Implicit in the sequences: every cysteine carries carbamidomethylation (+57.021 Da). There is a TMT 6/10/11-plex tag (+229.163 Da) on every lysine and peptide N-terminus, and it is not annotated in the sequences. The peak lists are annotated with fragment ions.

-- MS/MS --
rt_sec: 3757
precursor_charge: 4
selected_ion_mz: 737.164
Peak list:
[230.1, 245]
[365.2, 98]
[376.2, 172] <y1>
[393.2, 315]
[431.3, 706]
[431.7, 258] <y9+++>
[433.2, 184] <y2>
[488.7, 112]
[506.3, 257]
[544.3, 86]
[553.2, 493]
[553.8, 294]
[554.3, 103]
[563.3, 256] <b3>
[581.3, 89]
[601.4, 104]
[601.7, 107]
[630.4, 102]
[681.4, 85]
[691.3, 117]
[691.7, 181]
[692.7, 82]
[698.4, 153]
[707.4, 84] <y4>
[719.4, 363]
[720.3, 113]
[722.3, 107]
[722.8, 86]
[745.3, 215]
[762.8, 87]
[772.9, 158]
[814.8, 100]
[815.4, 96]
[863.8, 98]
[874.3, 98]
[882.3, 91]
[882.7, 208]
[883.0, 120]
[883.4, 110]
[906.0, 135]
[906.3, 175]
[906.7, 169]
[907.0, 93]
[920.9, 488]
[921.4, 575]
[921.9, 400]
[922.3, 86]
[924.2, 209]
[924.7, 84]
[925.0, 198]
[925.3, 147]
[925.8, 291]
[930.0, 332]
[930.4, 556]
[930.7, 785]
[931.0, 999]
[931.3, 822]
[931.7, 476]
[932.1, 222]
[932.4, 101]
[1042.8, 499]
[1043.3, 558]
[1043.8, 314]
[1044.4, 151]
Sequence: SVFTRSELKFSPQWSHHGK - outside chance; else DLPVPLGAPRPGDIPENPPERPARR - outside chance
More than one sequence is compatible with the scan.

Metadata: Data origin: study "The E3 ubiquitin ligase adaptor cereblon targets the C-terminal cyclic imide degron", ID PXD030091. Species listed for the study: Homo sapiens and Bos taurus. The study maps C-terminal cyclic imide post-translational modifications in proteins and tests whether the E3 ligase adaptor cereblon recognises them as degrons. Proteomes of tissues (red blood cells, bovine lens) and human cell lines were profiled by TMT-labelled quantitative proteomics to see how cereblon regulates these modifications globally. Sample conditions: strain: MM.1S; material: cells. Proteins were cut into peptides with trypsin. Fragmentation by CID; spectra measured on Orbitrap Fusion Lumos. Expect fragment mass errors of up to 0.5 m/z.